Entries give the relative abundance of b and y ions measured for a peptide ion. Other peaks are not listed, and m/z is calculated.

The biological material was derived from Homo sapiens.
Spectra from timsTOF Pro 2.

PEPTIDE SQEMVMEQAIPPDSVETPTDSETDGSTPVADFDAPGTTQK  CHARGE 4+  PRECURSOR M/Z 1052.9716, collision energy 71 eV
216.10 / 54 (b(2)+)
275.17 / 18 (y(2)+)
316.17 / 21 (y(6)++)
345.14 / 31 (b(3)+)
376.22 / 21 (y(3)+)
409.21 / 16 (y(8)++)
476.18 / 43 (b(4)+)
477.27 / 28 (y(4)+)
534.29 / 21 (y(5)+)
575.25 / 26 (b(5)+)
625.31 / 12 (y(12)++)
631.34 / 100 (y(6)+)
673.83 / 31 (y(13)++)
702.38 / 23 (y(7)+)
706.29 / 27 (b(6)+)
724.36 / 22 (y(14)++)
817.41 / 55 (y(8)+)
835.33 / 15 (b(7)+)
904.42 / 17 (y(18)++)
963.39 / 10 (b(8)+)
964.47 / 14 (y(9)+)
1012.46 / 21 (y(20)++)
1034.43 / 22 (b(9)+)
1079.50 / 22 (y(10)+)
1120.50 / 8 (y(22)++)
1147.51 / 32 (b(10)+)
1150.54 / 16 (y(11)+)
1169.02 / 13 (y(23)++)
1244.56 / 14 (b(11)+)
1249.61 / 11 (y(12)+)
1341.62 / 9 (b(12)+)
1346.66 / 20 (y(13)+)
1447.71 / 3 (y(14)+)
1483.16 / 21 (y(29)++)
1531.68 / 14 (y(30)++)
1591.76 / 3 (y(16)+)
1642.75 / 3 (b(15)+)
1706.79 / 10 (y(17)+)
1807.83 / 7 (y(18)+)
1872.84 / 7 (b(17)+)

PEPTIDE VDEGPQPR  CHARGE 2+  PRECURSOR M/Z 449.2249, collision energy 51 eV
175.12 / 32 (y(1)+)
215.10 / 30 (b(2)+)
272.17 / 69 (y(2)+)
400.23 / 42 (y(3)+)
401.17 / 22 (b(4)+)
497.28 / 27 (y(4)+)
554.30 / 100 (y(5)+)
683.35 / 50 (y(6)+)
798.37 / 68 (y(7)+)

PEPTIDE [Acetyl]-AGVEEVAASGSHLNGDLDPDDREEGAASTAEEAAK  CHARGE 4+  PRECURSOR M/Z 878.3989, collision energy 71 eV
270.14 / 100 (b(3)+)
289.19 / 41 (y(3)+)
399.19 / 22 (b(4)+)
418.23 / 13 (y(4)+)
528.23 / 68 (b(5)+)
547.27 / 40 (y(5)+)
618.31 / 34 (y(6)+)
627.30 / 31 (b(6)+)
698.34 / 17 (b(7)+)
710.34 / 41 (y(14)++)
719.36 / 15 (y(7)+)
767.85 / 54 (y(15)++)
768.85 / 49 (b(16)++)
769.37 / 46 (b(8)+)
806.39 / 28 (y(8)+)
873.89 / 46 (y(17)++)
877.43 / 15 (y(9)+)
913.43 / 15 (b(10)+)
931.41 / 65 (y(18)++)
988.95 / 53 (b(20)++)
1005.48 / 38 (y(11)+)
1045.46 / 15 (y(20)++)
1073.97 / 6 (y(21)++)
1130.99 / 14 (y(22)++)
1134.53 / 28 (y(12)+)
1187.54 / 19 (y(23)++)
1250.60 / 27 (b(13)+)
1317.58 / 17 (b(26)++)
1364.64 / 20 (b(14)+)
1371.61 / 51 (y(27)++)
1419.67 / 21 (y(14)+)
1442.65 / 28 (y(29)++)
1534.70 / 38 (y(15)+)

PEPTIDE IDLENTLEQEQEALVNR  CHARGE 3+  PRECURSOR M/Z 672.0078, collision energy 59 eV
175.12 / 22 (y(1)+)
229.12 / 13 (b(2)+)
289.16 / 49 (y(2)+)
342.20 / 15 (b(3)+)
388.23 / 100 (y(3)+)
471.24 / 17 (b(4)+)
501.31 / 40 (y(4)+)
572.35 / 86 (y(5)+)
585.29 / 11 (b(5)+)
686.34 / 55 (b(6)+)
701.39 / 67 (y(6)+)
799.42 / 7 (b(7)+)
829.45 / 34 (y(7)+)
836.91 / 17 (y(14)++)
928.46 / 12 (b(8)+)
950.97 / 25 (y(16)++)
958.50 / 29 (y(8)+)
1056.52 / 7 (b(9)+)
1086.55 / 15 (y(9)+)
1185.56 / 21 (b(10)+)
1215.60 / 13 (y(10)+)
1313.62 / 10 (b(11)+)
1328.68 / 17 (y(11)+)
1429.73 / 12 (y(12)+)

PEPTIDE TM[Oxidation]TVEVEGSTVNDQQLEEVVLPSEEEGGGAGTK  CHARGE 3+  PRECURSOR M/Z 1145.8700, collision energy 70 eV
248.16 / 22 (y(2)+)
249.09 / 19 (b(2)+)
305.18 / 42 (y(3)+)
350.14 / 25 (b(3)+)
376.22 / 18 (y(4)+)
433.24 / 48 (y(5)+)
449.21 / 49 (b(4)+)
490.26 / 27 (y(6)+)
547.28 / 57 (y(7)+)
559.75 / 30 (y(12)++)
578.25 / 33 (b(5)+)
616.29 / 22 (y(13)++)
676.33 / 43 (y(8)+)
677.32 / 25 (b(6)+)
715.36 / 21 (y(15)++)
805.37 / 9 (y(9)+)
806.36 / 24 (b(7)+)
863.38 / 11 (b(8)+)
934.41 / 10 (y(10)+)
950.41 / 19 (b(9)+)
1021.44 / 16 (y(11)+)
1051.46 / 14 (b(10)+)
1118.50 / 100 (y(12)+)
1143.54 / 28 (y(22)++)
1150.53 / 9 (b(11)+)
1193.07 / 23 (y(23)++)
1231.58 / 39 (y(13)+)
1243.60 / 9 (y(24)++)
1264.57 / 4 (b(12)+)
1330.65 / 22 (y(14)+)
1379.60 / 4 (b(13)+)
1429.68 / 15 (y(28)++)
1429.72 / 16 (y(15)+)
1507.66 / 10 (b(14)+)
1558.76 / 18 (y(16)+)
1635.72 / 12 (b(15)+)
1687.80 / 3 (y(17)+)
1748.80 / 9 (b(16)+)

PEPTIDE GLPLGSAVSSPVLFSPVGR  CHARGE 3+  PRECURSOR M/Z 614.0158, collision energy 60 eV
232.14 / 61 (y(2)+)
258.15 / 28 (y(5)++)
268.17 / 70 (b(3)+)
331.21 / 54 (y(3)+)
381.25 / 41 (b(4)+)
428.26 / 65 (y(4)+)
486.29 / 50 (y(9)++)
515.29 / 40 (y(5)+)
525.30 / 44 (b(6)+)
596.34 / 19 (b(7)+)
662.36 / 100 (y(6)+)
695.41 / 58 (b(8)+)
775.45 / 65 (y(7)+)
782.44 / 7 (b(9)+)
874.51 / 43 (y(8)+)
971.57 / 31 (y(9)+)
1058.60 / 40 (y(10)+)
1145.63 / 27 (y(11)+)
1244.70 / 17 (y(12)+)

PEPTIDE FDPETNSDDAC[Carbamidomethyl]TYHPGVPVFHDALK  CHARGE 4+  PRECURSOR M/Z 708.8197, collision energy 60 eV
260.20 / 47 (y(2)+)
263.10 / 55 (b(2)+)
292.16 / 58 (y(5)++)
331.23 / 34 (y(3)+)
360.16 / 48 (b(3)+)
446.26 / 47 (y(4)+)
463.76 / 49 (y(8)++)
489.20 / 33 (b(4)+)
583.32 / 73 (y(5)+)
590.33 / 43 (y(11)++)
658.86 / 36 (y(12)++)
730.39 / 39 (y(6)+)
740.39 / 24 (y(13)++)
790.91 / 23 (y(14)++)
829.46 / 28 (y(7)+)
870.93 / 29 (y(15)++)
904.35 / 30 (b(16)++)
906.45 / 44 (y(16)++)
926.51 / 100 (y(8)+)
963.96 / 46 (y(17)++)
1002.41 / 26 (b(18)++)
1021.37 / 6 (b(9)+)
1021.48 / 70 (y(18)++)
1025.58 / 15 (y(9)+)
1064.99 / 5 (y(19)++)
1082.60 / 21 (y(10)+)
1179.65 / 64 (y(11)+)
1237.06 / 25 (y(22)++)
1316.71 / 15 (y(12)+)
1580.82 / 12 (y(14)+)

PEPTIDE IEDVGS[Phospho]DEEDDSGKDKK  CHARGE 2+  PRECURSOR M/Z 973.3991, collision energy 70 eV
243.13 / 56 (b(2)+)
275.21 / 99 (y(2)+)
358.16 / 77 (b(3)+)
390.23 / 66 (y(3)+)
457.23 / 39 (b(4)+)
518.33 / 73 (y(4)+)
575.35 / 52 (y(5)+)
662.38 / 68 (y(6)+)
681.25 / 80 (b(6)+)
777.41 / 80 (y(7)+)
796.28 / 44 (b(7)+)
892.44 / 71 (y(8)+)
1021.48 / 75 (y(9)+)
1150.52 / 51 (y(10)+)
1169.39 / 100 (b(10)+)
1265.55 / 65 (y(11)+)
1284.42 / 91 (b(11)+)
1489.57 / 37 (y(13)+)
1556.56 / 59 (b(14)+)
1588.64 / 33 (y(14)+)
1671.59 / 68 (b(15)+)
1703.66 / 82 (y(15)+)

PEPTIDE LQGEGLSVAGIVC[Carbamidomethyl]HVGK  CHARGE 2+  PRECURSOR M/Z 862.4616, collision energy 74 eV
204.13 / 13 (y(2)+)
242.15 / 67 (b(2)+)
299.17 / 70 (b(3)+)
303.20 / 27 (y(3)+)
428.21 / 19 (b(4)+)
440.26 / 24 (y(4)+)
485.24 / 18 (b(5)+)
598.32 / 29 (b(6)+)
600.29 / 85 (y(5)+)
685.35 / 15 (b(7)+)
699.36 / 82 (y(6)+)
784.42 / 17 (b(8)+)
812.44 / 46 (y(7)+)
855.46 / 12 (b(9)+)
869.47 / 100 (y(8)+)
912.48 / 3 (b(10)+)
940.50 / 65 (y(9)+)
1025.56 / 5 (b(11)+)
1039.57 / 46 (y(10)+)
1124.63 / 2 (b(12)+)
1126.60 / 88 (y(11)+)
1239.69 / 16 (y(12)+)
1296.71 / 35 (y(13)+)
1421.72 / 13 (b(14)+)
1425.75 / 9 (y(14)+)
1482.77 / 35 (y(15)+)
1520.79 / 3 (b(15)+)
1577.81 / 13 (b(16)+)

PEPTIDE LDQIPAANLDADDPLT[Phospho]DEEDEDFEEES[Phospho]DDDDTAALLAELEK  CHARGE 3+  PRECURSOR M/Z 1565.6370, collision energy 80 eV
229.12 / 16 (b(2)+)
276.16 / 22 (y(2)+)
357.18 / 100 (b(3)+)
389.24 / 38 (y(3)+)
470.26 / 35 (b(4)+)
518.28 / 58 (y(4)+)
567.31 / 15 (b(5)+)
589.32 / 88 (y(5)+)
638.35 / 34 (b(6)+)
702.40 / 62 (y(6)+)
709.39 / 26 (b(7)+)
815.49 / 31 (y(7)+)
823.43 / 25 (b(8)+)
886.52 / 31 (y(8)+)
907.88 / 13 (y(16)++)
936.51 / 39 (b(9)+)
957.56 / 14 (y(9)+)
972.40 / 11 (y(17)++)
1036.93 / 33 (y(18)++)
1051.54 / 31 (b(10)+)
1058.61 / 24 (y(10)+)
1110.46 / 14 (y(19)++)
1122.58 / 10 (b(11)+)
1167.97 / 11 (y(20)++)
1173.64 / 7 (y(11)+)
1232.49 / 12 (y(21)++)
1237.61 / 7 (b(12)+)
1288.66 / 5 (y(12)+)
1290.01 / 12 (y(22)++)
1352.63 / 14 (b(13)+)
1354.53 / 14 (y(23)++)
1403.69 / 5 (y(13)+)
1419.05 / 18 (y(24)++)
1476.56 / 10 (y(25)++)
1518.72 / 8 (y(14)+)
1562.77 / 11 (b(15)+)
1567.07 / 11 (y(26)++)
1623.61 / 8 (y(27)++)
1672.14 / 15 (y(28)++)
1685.72 / 6 (y(15)+)
1729.65 / 8 (y(29)++)
1787.17 / 6 (y(30)++)
1814.76 / 8 (y(16)+)
1822.68 / 18 (y(31)++)
1858.81 / 2 (b(17)+)
1880.20 / 18 (y(32)++)
1936.74 / 3 (y(33)++)
1943.80 / 2 (y(17)+)
1987.85 / 6 (b(18)+)
1993.76 / 9 (y(34)++)